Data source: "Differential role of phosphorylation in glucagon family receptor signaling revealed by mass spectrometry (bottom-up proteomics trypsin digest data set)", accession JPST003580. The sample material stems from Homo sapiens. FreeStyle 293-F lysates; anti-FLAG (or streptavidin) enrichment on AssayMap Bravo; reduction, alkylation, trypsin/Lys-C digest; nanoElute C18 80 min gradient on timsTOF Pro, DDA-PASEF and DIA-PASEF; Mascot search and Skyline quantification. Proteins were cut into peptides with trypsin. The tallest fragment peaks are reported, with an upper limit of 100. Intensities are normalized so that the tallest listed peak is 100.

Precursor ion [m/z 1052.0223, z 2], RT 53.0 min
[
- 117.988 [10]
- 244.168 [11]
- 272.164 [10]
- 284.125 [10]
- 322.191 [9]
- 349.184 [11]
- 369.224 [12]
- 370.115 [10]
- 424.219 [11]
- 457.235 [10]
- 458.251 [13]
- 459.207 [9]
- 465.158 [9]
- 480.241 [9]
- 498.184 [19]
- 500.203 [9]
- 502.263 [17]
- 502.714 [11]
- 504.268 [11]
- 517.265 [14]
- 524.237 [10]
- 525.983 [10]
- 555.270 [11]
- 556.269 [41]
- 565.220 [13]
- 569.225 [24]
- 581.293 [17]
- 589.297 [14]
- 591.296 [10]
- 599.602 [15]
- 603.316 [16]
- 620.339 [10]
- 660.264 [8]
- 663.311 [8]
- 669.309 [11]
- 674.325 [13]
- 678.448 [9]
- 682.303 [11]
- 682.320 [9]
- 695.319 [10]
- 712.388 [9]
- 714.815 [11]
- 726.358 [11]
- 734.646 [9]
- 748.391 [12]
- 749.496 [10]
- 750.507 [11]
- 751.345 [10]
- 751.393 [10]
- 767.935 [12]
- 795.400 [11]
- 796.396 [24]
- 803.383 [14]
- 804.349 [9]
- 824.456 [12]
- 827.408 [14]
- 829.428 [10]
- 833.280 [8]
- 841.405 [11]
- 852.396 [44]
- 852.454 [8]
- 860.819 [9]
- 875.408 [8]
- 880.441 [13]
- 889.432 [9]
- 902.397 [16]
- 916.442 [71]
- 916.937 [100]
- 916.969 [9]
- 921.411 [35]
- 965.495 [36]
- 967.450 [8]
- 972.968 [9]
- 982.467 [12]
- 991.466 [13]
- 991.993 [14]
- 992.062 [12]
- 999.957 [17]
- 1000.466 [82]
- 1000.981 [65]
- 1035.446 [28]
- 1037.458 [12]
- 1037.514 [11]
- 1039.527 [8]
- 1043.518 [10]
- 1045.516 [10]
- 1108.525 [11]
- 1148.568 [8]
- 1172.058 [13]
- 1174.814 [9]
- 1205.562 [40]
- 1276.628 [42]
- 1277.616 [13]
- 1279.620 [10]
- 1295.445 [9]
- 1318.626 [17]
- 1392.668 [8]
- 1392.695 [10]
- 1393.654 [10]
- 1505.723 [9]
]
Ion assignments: 502.263: y4; 589.297: y5 +S; 1108.525: y9; 1276.628: y11 +PA; 803.383: y14++ +TLD; 916.442: y16++ +PE; 972.968: y17++ +L; 272.164: b2 +(+57.02)-TL; 712.388: b6; 827.408: b7 +D; 480.241: b4-H2O; 581.293: b5-H2O; 244.168: a2; 1043.518: p-NH3++; 916.937: y16++ M+1
Peptide candidates:
1. (+57.02)-TLPETLDPAEYNISPETR (35%)
2. something else (65%)